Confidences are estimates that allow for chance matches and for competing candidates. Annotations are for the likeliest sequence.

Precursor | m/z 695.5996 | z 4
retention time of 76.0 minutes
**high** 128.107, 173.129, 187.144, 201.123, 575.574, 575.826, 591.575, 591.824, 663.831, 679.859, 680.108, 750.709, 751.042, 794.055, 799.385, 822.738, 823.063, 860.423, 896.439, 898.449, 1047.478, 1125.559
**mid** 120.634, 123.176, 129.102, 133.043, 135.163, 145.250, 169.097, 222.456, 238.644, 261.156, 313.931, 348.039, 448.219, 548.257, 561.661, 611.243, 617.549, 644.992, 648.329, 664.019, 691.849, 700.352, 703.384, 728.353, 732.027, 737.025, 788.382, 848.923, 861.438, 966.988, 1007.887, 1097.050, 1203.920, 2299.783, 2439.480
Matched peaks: 261.156 y(2) +NK, 848.923 y(14)++, 898.449 y(15)++ +V, 966.988 y(16)++ +H, 644.992 y(16)+++, 1097.050 y(18)++ +PY, 1125.559 y(19)++ +G, 750.709 y(19)+++, 822.738 y(21)+++ +SE, 860.423 y(22)+++ +L, 201.123 b(2) +VT, 129.102 y(1)-H2O, 173.129 a(2), 751.042 y(19)+++ 13C
Possible peptides: {"VTLSEGPYHVAQFRDSAREFDLNK": "highly likely, 90%"}
Modifications: none | Elemental formula: C123H187N35O39 | Theoretical neutral mass: 2778.3725 Da | Precursor error: -1.2 ppm | Explained intensity: 30% | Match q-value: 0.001 | Protein's organism: Trichoplusia ni | Observed mass: 2778.369 Da

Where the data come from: Taxonomy: Trichoplusia ni. Recorded for this sample: strain: High Five cells; material: purified recombinant human UBR4/KCMF1/CALM1 complex with copurified insect proteins; extract: HisTrap affinity and size-exclusion purification. Protein cleavage by trypsin. Run on Orbitrap Exploris 480, fragmented with HCD.